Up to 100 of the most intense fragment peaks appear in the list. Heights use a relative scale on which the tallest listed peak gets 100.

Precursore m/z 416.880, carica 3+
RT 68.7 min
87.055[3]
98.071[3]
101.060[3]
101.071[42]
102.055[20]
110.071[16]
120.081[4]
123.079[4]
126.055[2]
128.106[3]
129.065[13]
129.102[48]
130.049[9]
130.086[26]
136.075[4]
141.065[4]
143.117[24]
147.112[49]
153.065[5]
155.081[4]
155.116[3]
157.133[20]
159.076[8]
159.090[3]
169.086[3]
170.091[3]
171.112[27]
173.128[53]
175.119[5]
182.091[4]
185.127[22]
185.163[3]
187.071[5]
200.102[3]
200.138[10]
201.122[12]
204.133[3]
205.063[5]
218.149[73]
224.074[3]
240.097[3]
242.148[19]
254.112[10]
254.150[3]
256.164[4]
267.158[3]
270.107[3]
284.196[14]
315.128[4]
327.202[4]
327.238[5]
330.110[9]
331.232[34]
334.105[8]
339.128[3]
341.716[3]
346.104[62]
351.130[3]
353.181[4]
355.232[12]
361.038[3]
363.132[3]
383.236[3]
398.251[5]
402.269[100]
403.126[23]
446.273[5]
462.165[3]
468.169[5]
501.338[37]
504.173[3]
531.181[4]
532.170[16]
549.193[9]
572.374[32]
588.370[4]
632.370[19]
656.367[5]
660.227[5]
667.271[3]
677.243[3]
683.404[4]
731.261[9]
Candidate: QAM[Dioxidation]GEQAVALAK
Probability: 90%
Modified residues: dioxidation on M3; Molecular formula: C51H89N15O19S; Monoisotopic mass: 1247.6180 Da; Intensity explained: 74%; Bond coverage: 9 of 11; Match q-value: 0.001; Measured neutral mass: 1247.618 Da; Residues the ladder does not order: Q1-A2, G4-E5
Identified fragments: 402.269 y4, 218.149 y2, 346.104 b3-NH3, 147.112 y1, 129.102 y1-H2O, 101.071 a1, 501.338 y5, 331.232 y3, 572.374 y6, 171.112 int(AV), 130.086 y1-NH3, 143.117 int(AV-CO), 403.126 b4-NH3, 185.127 int(AL), 102.055 Imm-E, 157.133 int(AL-CO), 242.148 int(AVA), 532.170 b5-NH3, 284.196 int(VAL), 355.232 int(AVAL), 201.122 y2-NH3, 200.138 y2-H2O, 549.193 b5, 731.261 b7-NH3, 159.076 int(GE-CO), 187.071 int(GE), 660.227 b6-NH3, 315.128 int(GEQ), 531.181 b5-H2O, 182.091 b2-H2O, 683.404 y7-NH3, 256.164 int(ALA), 363.132 b3, 200.102 b2

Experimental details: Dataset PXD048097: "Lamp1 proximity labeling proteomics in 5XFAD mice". This sample is of Mus musculus origin. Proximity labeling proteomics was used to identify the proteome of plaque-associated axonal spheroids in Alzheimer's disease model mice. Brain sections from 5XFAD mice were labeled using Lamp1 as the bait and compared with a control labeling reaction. For digestion, trypsin was used. The spectra come from Q Exactive, and fragmentation was by HCD.